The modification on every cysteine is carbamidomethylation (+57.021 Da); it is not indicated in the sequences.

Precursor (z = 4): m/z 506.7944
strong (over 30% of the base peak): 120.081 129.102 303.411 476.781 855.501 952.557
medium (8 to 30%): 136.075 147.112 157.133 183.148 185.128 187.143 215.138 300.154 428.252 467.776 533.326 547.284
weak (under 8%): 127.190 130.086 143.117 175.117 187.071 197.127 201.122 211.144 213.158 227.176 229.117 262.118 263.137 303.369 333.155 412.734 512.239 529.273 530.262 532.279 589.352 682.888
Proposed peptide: TLFNALDAILPPERPTKK, fairly high, 90%
PTMs: none | Calculated monoisotopic mass: 2023.1466 Da | Mass error: +0.9 ppm | Cleavages seen: 7 of 17 | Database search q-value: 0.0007 | Neutral mass: 2023.148 Da | Order taken from the database: T1-L2, F3-A5, D7-I9, P12-K17
Fragment matches: 120.081 imm. F, 129.102 y1-H2O, 130.086 y1-NH3, 147.112 y1, 157.133 internal AL-CO, 183.148 internal LP-CO, 185.128 internal AL, 187.071 internal DA, 187.143 a2, 197.127 b2-H2O, 201.122 internal LD-CO, 211.144 internal LP, 215.138 b2, 227.176 internal IL, 229.117 internal LD, 262.118 internal FN, 300.154 internal ALD, 333.155 internal FNA, 428.252 y7++, 467.776 y8-H2O++, 476.781 y8++, 529.273 b5-H2O, 530.262 b5-NH3, 533.326 y9++, 547.284 b5, 682.888 y12++, 855.501 y7, 952.557 y8

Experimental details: The digestion used trypsin. Acquired with HCD fragmentation.